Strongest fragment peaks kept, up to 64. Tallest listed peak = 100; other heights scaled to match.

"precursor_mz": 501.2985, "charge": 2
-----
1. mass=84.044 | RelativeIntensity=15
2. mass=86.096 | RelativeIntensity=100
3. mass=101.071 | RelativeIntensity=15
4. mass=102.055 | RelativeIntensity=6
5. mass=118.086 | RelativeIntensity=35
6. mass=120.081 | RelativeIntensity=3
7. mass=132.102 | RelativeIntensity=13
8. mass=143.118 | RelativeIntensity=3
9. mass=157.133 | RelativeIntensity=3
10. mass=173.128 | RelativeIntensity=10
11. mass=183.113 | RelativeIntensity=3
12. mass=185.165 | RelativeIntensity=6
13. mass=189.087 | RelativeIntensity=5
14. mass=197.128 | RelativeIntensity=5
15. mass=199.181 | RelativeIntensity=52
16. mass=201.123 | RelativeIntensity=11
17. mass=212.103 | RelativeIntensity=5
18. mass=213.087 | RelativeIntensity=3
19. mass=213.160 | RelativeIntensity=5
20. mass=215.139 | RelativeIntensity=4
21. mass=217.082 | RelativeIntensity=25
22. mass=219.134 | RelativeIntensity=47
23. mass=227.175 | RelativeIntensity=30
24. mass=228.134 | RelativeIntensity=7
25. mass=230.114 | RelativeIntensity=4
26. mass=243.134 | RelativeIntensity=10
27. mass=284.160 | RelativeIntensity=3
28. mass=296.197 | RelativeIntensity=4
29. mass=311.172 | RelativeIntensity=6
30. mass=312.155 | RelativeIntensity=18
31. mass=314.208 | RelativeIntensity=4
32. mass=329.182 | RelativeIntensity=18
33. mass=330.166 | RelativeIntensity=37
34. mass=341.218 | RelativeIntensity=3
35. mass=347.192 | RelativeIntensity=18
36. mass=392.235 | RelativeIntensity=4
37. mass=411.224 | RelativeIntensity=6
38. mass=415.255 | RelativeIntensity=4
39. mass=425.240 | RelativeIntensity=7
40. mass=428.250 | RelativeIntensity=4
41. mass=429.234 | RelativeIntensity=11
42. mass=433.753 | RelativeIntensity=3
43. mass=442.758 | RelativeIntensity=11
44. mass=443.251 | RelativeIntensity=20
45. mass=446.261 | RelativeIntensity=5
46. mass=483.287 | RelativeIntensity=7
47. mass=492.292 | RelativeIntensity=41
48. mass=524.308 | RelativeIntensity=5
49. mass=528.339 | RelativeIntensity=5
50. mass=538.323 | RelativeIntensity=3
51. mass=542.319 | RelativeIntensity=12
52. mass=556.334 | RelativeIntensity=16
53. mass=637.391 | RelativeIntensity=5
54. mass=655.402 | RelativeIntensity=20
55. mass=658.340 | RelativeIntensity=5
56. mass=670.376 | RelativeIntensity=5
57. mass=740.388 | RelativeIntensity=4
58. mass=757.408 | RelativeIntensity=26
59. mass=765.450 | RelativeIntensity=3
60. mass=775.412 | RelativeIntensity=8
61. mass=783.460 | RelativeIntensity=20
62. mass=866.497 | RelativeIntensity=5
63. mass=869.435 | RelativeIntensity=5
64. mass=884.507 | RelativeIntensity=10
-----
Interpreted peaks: 118.086 [y1], 219.134 [y2], 347.192 [y3], 446.261 [y4], 775.412 [y7], 227.175 [b2], 314.208 [b3], 443.251 [b4], 556.334 [b5], 655.402 [b6], 783.460 [b7], 884.507 [b8], 201.123 [y2-H2O], 329.182 [y3-H2O], 330.166 [y3-NH3], 428.250 [y4-H2O], 429.234 [y4-NH3], 542.319 [y5-NH3], 670.376 [y6-H2O], 757.408 [y7-H2O], 296.197 [b3-H2O], 425.240 [b4-H2O], 538.323 [b5-H2O], 637.391 [b6-H2O], 765.450 [b7-H2O], 866.497 [b8-H2O], 199.181 [a2], 415.255 [a4], 528.339 [a5], 492.292 [prec-H2O²⁺], 185.165 [LV-CO internal], 189.087 [SE-CO internal], 212.103 [QT-H2O internal], 213.160 [LV internal], 215.139 [EL-CO internal], 217.082 [SE internal], 228.134 [VQ internal], 230.114 [QT internal], 243.134 [EL internal], 341.218 [LVQ internal], 84.044 [E-H2O immonium], 86.096 [L/I immonium], 101.071 [Q immonium], 102.055 [E immonium]
Rank 1: IISELVQTV
P(correct): 99%
PTMs: none | Molecular formula: C45H80N10O15 | Error: +2.0 ppm | Backbone bonds with an ion: 7 of 8 | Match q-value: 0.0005 | Organism: Homo sapiens | Precursor neutral mass: 1000.582 Da | Order not fixed by the main ion series: none

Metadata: The sample was prepared from Homo sapiens. Sample conditions: run type: fraction series; strain: SK-N-MC expressing HLA-A*02:01; material: cells; health: Ewing sarcoma; treatment: interferon gamma; dose: 100 IU/mL; time: 24 h; extract: HLA class I peptides (bb7.2 immunoprecipitation); fraction: 2. No enzymatic digestion preceded the measurement of these peptides. Setup: Orbitrap Fusion, HCD.